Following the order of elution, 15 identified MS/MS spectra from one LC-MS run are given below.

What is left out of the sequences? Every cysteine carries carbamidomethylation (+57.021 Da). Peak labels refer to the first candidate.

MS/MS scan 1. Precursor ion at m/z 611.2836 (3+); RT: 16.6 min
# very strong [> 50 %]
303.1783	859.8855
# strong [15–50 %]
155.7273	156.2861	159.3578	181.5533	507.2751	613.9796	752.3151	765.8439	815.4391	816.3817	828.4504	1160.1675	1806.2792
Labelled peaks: 303.1783 = y2; 752.3151 = y12++; 859.8855 = y14++; 815.4391 = b7
Top hit: LSKSRENPEEDEDQR
Match probability: 0.90

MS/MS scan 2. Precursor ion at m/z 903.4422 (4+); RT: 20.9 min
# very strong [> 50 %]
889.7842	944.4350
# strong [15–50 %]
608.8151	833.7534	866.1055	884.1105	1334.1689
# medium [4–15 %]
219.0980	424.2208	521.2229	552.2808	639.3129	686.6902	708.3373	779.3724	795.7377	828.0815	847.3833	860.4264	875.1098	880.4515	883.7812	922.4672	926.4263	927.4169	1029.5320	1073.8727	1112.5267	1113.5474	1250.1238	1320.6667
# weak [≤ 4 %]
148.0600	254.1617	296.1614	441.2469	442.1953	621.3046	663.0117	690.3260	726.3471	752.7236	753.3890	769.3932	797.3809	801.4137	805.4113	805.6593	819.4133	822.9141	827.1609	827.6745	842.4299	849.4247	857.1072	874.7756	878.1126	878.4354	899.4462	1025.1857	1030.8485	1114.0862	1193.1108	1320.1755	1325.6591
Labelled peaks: 148.0600 = y1; 219.0980 = y2; 521.2229 = y5; 847.3833 = y8; 944.4350 = y9; 1112.5267 = y11; 254.1617 = b2; 608.8151 = b11++; 801.4137 = b15++; 663.0117 = b19+++; 1029.5320 = b20++; 686.6902 = b20+++; 752.7236 = b22+++; 1193.1108 = b23++; 795.7377 = b23+++; 1250.1238 = b24++; 833.7534 = b24+++; 866.1055 = b25+++; 1334.1689 = b26++; 889.7842 = b26+++; 1030.8485 = b30+++; 926.4263 = y9-H2O; 927.4169 = y9-NH3; 1325.6591 = b26-NH3++; 296.1614 = int. PPT; 424.2208 = int. PPTQ; 442.1953 = int. PTEN; 552.2808 = int. PPTQQ; 639.3129 = int. PPTQQS
Top hit: RPRPPNAPSQDGKEAKAGEAPTENPAPPTQQSSAE
Match probability: 0.90

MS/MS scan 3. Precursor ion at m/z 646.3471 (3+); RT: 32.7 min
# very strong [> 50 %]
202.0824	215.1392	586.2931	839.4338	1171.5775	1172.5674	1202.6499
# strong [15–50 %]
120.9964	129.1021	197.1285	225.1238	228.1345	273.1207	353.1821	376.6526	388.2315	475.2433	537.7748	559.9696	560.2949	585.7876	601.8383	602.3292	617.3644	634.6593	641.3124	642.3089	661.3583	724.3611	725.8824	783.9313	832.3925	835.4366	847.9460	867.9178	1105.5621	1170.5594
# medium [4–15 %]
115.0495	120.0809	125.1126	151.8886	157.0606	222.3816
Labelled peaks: 617.3644 = y5; 835.4366 = y7; 1202.6499 = y11; 601.8383 = y11++; 783.9313 = y14++; 847.9460 = y15++; 661.3583 = y12-H2O++; 725.8824 = y13-NH3++; 839.4338 = y15-NH3++; 225.1238 = b2-H2O; 353.1821 = b3-H2O; 215.1392 = a2
Top hit: EIQVQHPAAKSMIEISR
Match probability: 0.90

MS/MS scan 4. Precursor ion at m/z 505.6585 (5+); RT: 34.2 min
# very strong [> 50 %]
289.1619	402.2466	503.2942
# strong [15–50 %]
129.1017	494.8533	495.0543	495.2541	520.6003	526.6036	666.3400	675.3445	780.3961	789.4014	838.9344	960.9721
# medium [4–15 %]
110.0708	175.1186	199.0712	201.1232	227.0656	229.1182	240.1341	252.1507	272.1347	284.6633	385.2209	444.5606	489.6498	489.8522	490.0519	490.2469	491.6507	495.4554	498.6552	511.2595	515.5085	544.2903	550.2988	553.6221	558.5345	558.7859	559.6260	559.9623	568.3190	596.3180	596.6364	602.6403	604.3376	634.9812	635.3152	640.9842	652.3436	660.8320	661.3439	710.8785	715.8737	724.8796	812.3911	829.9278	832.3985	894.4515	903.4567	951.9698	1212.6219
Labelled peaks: 175.1186 = y1; 289.1619 = y2; 402.2466 = y3; 503.2942 = y4; 252.1507 = y4++; 604.3376 = y5; 1212.6219 = b10; 675.3445 = b11++; 724.8796 = b12++; 789.4014 = b13++; 526.6036 = b13+++; 838.9344 = b14++; 559.6260 = b14+++; 903.4567 = b15++; 602.6403 = b15+++; 960.9721 = b16++; 640.9842 = b16+++; 272.1347 = y2-NH3; 385.2209 = y3-NH3; 812.3911 = y14-H2O++; 240.1341 = b2-H2O; 666.3400 = b11-H2O++; 715.8737 = b12-H2O++; 780.3961 = b13-H2O++; 829.9278 = b14-H2O++; 894.4515 = b15-H2O++; 951.9698 = b16-H2O++; 201.1232 = int. DL-CO; 229.1182 = int. DL; 110.0708 = imm. H; 559.9623 = b14+++ isotope
Top hit: EKLQRDLEAEHVEVEDTTLNR
Match probability: 0.99

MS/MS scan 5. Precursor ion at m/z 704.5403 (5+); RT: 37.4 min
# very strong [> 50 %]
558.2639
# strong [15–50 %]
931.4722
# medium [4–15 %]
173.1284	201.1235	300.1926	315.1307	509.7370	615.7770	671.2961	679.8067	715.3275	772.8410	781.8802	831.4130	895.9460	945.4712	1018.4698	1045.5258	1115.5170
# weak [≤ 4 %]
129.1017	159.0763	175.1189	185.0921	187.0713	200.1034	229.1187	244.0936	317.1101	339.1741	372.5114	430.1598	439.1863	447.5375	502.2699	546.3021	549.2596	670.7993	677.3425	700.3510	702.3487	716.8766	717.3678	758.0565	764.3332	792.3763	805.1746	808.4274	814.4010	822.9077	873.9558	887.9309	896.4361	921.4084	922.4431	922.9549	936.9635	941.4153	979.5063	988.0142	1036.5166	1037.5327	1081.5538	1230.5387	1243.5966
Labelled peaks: 175.1189 = y1; 546.3021 = y4; 677.3425 = y5; 339.1741 = y5++; 792.3763 = y6; 921.4084 = y7; 1018.4698 = y8; 509.7370 = y8++; 1115.5170 = y9; 558.2639 = y9++; 372.5114 = y9+++; 1230.5387 = y10; 615.7770 = y10++; 679.8067 = y11++; 715.3275 = y12++; 772.8410 = y13++; 201.1235 = b2; 300.1926 = b3; 716.8766 = b13++; 873.9558 = b16++; 931.4722 = b17++; 988.0142 = b18++; 1045.5258 = b19++; 549.2596 = y9-H2O++; 670.7993 = y11-H2O++; 671.2961 = y11-NH3++; 764.3332 = y13-NH3++; 502.2699 = b5-H2O; 808.4274 = b15-NH3++; 922.9549 = b17-NH3++; 979.5063 = b18-NH3++; 1036.5166 = b19-H2O++; 173.1284 = a2; 159.0763 = int. DA-CO; 187.0713 = int. DA; 200.1034 = int. AQ; 229.1187 = int. DL; 244.0936 = int. QD; 315.1307 = int. GQE; 317.1101 = int. SND; 430.1598 = int. DGQE; 439.1863 = int. DPPE
Top hit: SIVYGVKQKDGQELSNDLDAQDPPEDMKQDR
Match probability: 0.99

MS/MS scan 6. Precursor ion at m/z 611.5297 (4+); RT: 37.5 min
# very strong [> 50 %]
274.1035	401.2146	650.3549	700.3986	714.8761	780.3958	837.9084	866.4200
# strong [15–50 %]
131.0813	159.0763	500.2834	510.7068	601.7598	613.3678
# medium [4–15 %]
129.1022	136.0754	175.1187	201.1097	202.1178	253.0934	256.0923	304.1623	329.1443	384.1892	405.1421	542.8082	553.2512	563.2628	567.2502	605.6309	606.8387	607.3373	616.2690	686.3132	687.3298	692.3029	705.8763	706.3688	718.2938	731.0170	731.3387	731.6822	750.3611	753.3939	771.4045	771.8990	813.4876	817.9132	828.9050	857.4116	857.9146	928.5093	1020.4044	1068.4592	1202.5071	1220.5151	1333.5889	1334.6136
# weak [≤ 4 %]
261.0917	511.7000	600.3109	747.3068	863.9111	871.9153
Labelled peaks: 175.1187 = y1; 304.1623 = y2; 686.3132 = y11++; 750.3611 = y12++; 731.0170 = y18+++; 253.0934 = b2; 718.2938 = b6
Top hit: DHFGFNPEKPWGHRGDFDER
Match probability: 0.90
Another precursor seems to contribute: TGDMESQRDLSLVPER/3 at m/z 611.63, with 159.0763 = b2; 274.1035 = b3; 401.2146 = y3; 405.1421 = b4; 500.2834 = y4; 613.3678 = y5; 700.3986 = y6; 813.4876 = y7; 928.5093 = y8; 1020.4044 = b9; 1220.5151 = b11

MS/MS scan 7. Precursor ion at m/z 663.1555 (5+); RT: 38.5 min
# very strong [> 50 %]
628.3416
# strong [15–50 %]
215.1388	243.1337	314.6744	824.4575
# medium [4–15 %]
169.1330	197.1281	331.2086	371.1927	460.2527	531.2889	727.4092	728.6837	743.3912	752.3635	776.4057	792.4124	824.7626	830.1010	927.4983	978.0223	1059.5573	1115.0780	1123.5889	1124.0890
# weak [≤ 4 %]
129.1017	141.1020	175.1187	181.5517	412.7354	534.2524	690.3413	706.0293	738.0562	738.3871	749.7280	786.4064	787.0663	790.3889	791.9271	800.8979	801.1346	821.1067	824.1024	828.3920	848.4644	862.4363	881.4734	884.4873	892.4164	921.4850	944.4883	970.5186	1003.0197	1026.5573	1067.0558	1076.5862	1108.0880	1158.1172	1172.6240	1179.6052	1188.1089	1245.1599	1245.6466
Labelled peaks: 175.1187 = y1; 331.2086 = y3; 460.2527 = y4; 531.2889 = y5; 628.3416 = y6; 314.6744 = y6++; 727.4092 = y7; 824.4575 = y8; 412.7354 = y8++; 243.1337 = b2; 371.1927 = b3; 534.2524 = b4; 1188.1089 = b23++; 792.4124 = b23+++; 830.1010 = b24+++; 1179.6052 = b23-NH3++; 215.1388 = a2; 169.1330 = int. PV-CO; 197.1281 = int. PV
Top hit: LEQYTSAIEGTKSAKPTKPAASDLPVPAEGVR
Match probability: 0.90

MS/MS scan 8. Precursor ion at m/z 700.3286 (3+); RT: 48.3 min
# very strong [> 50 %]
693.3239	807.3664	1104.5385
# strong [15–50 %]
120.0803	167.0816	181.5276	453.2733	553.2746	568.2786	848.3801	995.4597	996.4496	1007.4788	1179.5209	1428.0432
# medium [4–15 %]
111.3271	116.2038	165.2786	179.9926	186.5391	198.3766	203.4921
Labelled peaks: 693.3239 = y5; 807.3664 = y6; 1007.4788 = y8; 1104.5385 = y9; 848.3801 = b7; 995.4597 = b8; 1179.5209 = b10; 120.0803 = b2-H2O++
Top hit: KQFEAEDFPSLNPEYER
Match probability: 0.90

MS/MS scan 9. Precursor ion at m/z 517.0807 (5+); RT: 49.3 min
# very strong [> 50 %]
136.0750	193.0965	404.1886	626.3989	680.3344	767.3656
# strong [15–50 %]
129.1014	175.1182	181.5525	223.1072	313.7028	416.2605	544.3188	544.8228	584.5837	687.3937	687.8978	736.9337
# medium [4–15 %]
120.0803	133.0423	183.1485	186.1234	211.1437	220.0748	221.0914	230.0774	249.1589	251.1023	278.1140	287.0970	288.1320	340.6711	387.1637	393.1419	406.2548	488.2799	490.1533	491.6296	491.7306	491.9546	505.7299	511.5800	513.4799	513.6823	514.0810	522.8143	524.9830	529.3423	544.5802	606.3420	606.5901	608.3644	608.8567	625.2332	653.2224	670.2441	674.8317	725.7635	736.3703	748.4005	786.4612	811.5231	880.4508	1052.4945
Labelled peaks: 175.1182 = y1; 416.2605 = y3; 529.3423 = y4; 626.3989 = y5; 313.7028 = y5++; 811.5231 = y7; 406.2548 = y7++; 544.3188 = y9++; 608.3644 = y10++; 687.3937 = y12++; 736.9337 = y13++; 491.6296 = y13+++; 786.4612 = y14++; 505.7299 = b8++; 674.8317 = b12-H2O++; 133.0423 = a1; 220.0748 = a2; 513.4799 = p-H2O^5; 513.6823 = p-NH3^5; 120.0803 = imm. F; 544.8228 = y9++ isotope; 687.8978 = y12++ isotope
Top hit: CSCSFRVLVVSAKFEGKPLLQR
Match probability: 0.90

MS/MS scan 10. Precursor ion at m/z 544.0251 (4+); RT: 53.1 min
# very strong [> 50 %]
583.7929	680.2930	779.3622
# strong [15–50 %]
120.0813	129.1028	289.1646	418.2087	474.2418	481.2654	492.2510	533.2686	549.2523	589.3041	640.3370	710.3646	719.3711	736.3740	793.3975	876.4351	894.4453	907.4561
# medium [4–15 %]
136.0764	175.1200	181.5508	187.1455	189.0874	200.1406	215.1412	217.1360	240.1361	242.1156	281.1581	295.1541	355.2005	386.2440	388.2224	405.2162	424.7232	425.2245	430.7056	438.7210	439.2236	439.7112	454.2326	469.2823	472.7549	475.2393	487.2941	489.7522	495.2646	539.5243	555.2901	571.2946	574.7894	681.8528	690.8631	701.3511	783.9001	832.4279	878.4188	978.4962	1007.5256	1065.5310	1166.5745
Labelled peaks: 175.1200 = y1; 289.1646 = y3; 418.2087 = y4; 549.2523 = y5; 680.2930 = y6; 779.3622 = y7; 907.4561 = y8; 454.2326 = y8++; 978.4962 = y9; 489.7522 = y9++; 1065.5310 = y10; 533.2686 = y10++; 1166.5745 = y11; 583.7929 = y11++; 640.3370 = y12++; 690.8631 = y13++; 719.3711 = y14++; 405.2162 = b3; 492.2510 = b4; 589.3041 = b5; 295.1541 = b5++; 736.3740 = b6; 793.3975 = b7; 894.4453 = b8; 1007.5256 = b9; 574.7894 = y11-H2O++; 681.8528 = y13-H2O++; 710.3646 = y14-H2O++; 783.9001 = y15-H2O++; 832.4279 = y16-H2O++; 240.1361 = b2-H2O; 474.2418 = b4-H2O; 571.2946 = b5-H2O; 876.4351 = b8-H2O; 438.7210 = b8-H2O++; 495.2646 = b9-H2O++; 539.5243 = p-H2O++++; 187.1455 = int. TI-CO; 189.0874 = int. TS; 200.1406 = int. AK; 215.1412 = int. TI; 386.2440 = int. SAKV; 388.2224 = int. TSAK; 120.0813 = imm. F
Top hit: KEFSPFGTITSAKVMMEGGR
Match probability: 0.99

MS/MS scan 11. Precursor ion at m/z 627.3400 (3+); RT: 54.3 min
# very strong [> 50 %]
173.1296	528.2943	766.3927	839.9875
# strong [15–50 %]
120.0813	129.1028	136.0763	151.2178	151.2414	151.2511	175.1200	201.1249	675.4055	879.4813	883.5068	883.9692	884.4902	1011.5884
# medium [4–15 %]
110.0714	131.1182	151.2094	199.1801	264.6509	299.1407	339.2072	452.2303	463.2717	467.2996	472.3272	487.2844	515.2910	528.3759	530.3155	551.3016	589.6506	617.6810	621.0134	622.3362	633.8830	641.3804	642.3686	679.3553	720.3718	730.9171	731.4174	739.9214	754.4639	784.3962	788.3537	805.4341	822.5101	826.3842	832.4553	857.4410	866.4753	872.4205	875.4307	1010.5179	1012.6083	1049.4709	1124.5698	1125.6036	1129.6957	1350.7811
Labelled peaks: 175.1200 = y1; 452.2303 = y3; 551.3016 = y4; 679.3553 = y5; 766.3927 = y6; 879.4813 = y7; 1010.5179 = y8; 1124.5698 = y9; 883.9692 = y15++; 589.6506 = y15+++; 201.1249 = b2; 515.2910 = b5; 173.1296 = a2; 136.0763 = imm. Y
Top hit: ISAKDLKNMLSQVNYR
Match probability: 0.99

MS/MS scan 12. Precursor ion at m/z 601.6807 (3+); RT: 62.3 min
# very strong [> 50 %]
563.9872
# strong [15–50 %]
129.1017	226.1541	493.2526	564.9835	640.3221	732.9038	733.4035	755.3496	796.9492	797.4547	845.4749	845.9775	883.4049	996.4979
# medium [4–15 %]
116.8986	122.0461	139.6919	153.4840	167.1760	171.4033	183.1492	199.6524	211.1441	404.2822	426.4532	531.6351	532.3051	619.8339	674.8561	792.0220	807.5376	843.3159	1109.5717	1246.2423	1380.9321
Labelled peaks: 493.2526 = y4; 640.3221 = y5; 755.3496 = y6; 883.4049 = y7; 996.4979 = y8; 1109.5717 = y9; 732.9038 = y12++; 796.9492 = y13++; 531.6351 = y13+++; 845.4749 = y14++; 563.9872 = y14+++; 211.1441 = b2; 807.5376 = b7; 404.2822 = b7++; 674.8561 = y11-NH3++; 183.1492 = a2; 226.1541 = int. PK; 733.4035 = y12++ isotope; 797.4547 = y13++ isotope; 845.9775 = y14++ isotope
Top hit: IPKVQKLLQDFFNGR
Match probability: 0.99

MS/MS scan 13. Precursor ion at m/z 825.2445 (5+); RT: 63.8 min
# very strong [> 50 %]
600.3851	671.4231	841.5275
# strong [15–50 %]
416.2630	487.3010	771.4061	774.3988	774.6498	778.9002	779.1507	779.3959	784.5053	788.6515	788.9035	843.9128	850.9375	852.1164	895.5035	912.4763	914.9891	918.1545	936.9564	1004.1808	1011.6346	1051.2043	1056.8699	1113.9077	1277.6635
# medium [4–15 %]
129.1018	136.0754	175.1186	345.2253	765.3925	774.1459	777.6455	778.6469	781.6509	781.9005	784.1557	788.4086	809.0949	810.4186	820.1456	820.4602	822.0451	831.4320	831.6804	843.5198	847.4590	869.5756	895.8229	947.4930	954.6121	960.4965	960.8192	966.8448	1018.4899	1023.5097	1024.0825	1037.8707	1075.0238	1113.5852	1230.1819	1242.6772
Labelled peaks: 175.1186 = y1; 345.2253 = y3; 416.2630 = y4; 487.3010 = y5; 600.3851 = y6; 671.4231 = y7; 784.5053 = y8; 841.5275 = y9; 954.6121 = y10; 1011.6346 = y11; 850.9375 = b15++; 914.9891 = b16++; 771.4061 = b21+++; 809.0949 = b22+++; 1277.6635 = b23++; 852.1164 = b23+++; 918.1545 = b25+++; 1004.1808 = b28+++; 1037.8707 = b29+++; 1056.8699 = b30+++
Top hit: ISLRMIEDAERDGTLKPGDTIIEPTSGNTGIGLALAAAVR
Match probability: 0.90

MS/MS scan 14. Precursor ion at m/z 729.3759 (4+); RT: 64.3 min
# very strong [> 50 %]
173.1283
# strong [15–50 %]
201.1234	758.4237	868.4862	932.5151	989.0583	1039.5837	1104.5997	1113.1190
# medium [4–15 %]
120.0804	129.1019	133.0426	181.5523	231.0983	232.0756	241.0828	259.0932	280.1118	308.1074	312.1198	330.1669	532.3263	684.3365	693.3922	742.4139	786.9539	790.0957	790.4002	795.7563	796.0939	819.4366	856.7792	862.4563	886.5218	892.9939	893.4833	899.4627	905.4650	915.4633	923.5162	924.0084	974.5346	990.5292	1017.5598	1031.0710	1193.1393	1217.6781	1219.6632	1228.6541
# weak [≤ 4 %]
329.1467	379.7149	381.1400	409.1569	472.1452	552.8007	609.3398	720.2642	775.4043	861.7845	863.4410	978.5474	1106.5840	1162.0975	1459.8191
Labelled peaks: 532.3263 = y4; 758.4237 = y6; 379.7149 = y6++; 886.5218 = y7; 1017.5598 = y8; 1104.5997 = y9; 552.8007 = y9++; 1217.6781 = y10; 609.3398 = y10++; 1459.8191 = y12; 786.9539 = y13++; 868.4862 = y14++; 932.5151 = y15++; 989.0583 = y16++; 1039.5837 = y17++; 693.3922 = y17+++; 1113.1190 = y18++; 742.4139 = y18+++; 1193.1393 = y19++; 795.7563 = y19+++; 1228.6541 = y20++; 819.4366 = y20+++; 862.4563 = y21+++; 905.4650 = y22+++; 201.1234 = b2; 330.1669 = b3; 923.5162 = y15-H2O++; 924.0084 = y15-NH3++; 1031.0710 = y17-NH3++; 173.1283 = a2; 231.0983 = int. EE-CO; 232.0756 = int. AC; 241.0828 = int. EE-H2O; 259.0932 = int. EE; 280.1118 = int. CF-CO; 308.1074 = int. CF; 409.1569 = int. CFT; 120.0804 = imm. F; 133.0426 = imm. C(cam); 796.0939 = y19+++ isotope
Top hit: SIEEACFTLQYLNKLSMKPEPLFR
Match probability: 0.99

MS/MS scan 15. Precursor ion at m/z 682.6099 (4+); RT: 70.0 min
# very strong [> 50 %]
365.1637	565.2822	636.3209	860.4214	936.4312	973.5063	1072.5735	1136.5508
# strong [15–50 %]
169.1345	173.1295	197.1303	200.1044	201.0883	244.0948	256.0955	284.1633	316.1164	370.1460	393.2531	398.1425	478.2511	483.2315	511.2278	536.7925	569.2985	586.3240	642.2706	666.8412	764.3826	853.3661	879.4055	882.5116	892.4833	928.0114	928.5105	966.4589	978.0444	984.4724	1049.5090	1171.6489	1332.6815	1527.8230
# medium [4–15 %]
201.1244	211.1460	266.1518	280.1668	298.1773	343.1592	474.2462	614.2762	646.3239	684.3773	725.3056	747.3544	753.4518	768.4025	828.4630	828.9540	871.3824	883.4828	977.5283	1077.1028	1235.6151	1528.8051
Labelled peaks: 646.3239 = b6; 860.4214 = b8; 973.5063 = b9; 1072.5735 = b10; 536.7925 = b10++; 1171.6489 = b11; 586.3240 = b11++; 1527.8230 = b14; 828.4630 = b15++; 892.4833 = b16++; 928.0114 = b17++; 1077.1028 = b20++; 200.1044 = y2-H2O; 201.0883 = y2-NH3; 316.1164 = y3-NH3; 478.2511 = b9-H2O++; 883.4828 = b16-H2O++; 928.5105 = b17++ isotope
Top hit: STTRAEVDLVVQDLKQAVAQLEDQA
Match probability: 0.90

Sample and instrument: Taxon: Homo sapiens. The study asks whether N-terminal cysteine proteins are acetylated by NatA or oxidised by the oxygen-sensing enzyme ADO. Here, FLAG-tagged JunB was immunoprecipitated from ADO knockout HAP1 cells treated with control siRNA or siRNA against NAA10 or NAA20, with two biological replicates each. The JunB N-terminal acetylation status was then determined by LC-MS/MS. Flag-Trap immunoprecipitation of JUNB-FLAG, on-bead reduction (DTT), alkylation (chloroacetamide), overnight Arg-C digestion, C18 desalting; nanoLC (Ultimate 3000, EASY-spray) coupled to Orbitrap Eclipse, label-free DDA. Sample conditions: strain: HAP1; material: cells; genotype: ADO knockout, transfected with JUNB-FLAG plasmid; health: chronic myelogenous leukemia derived cell line; treatment: non-targeting control siRNA; dose: 25 nM siRNA; medium: IMDM; extract: JUNB-FLAG immunoprecipitation (Flag-Trap), Arg-C digest. Instrument: Orbitrap Eclipse, HCD.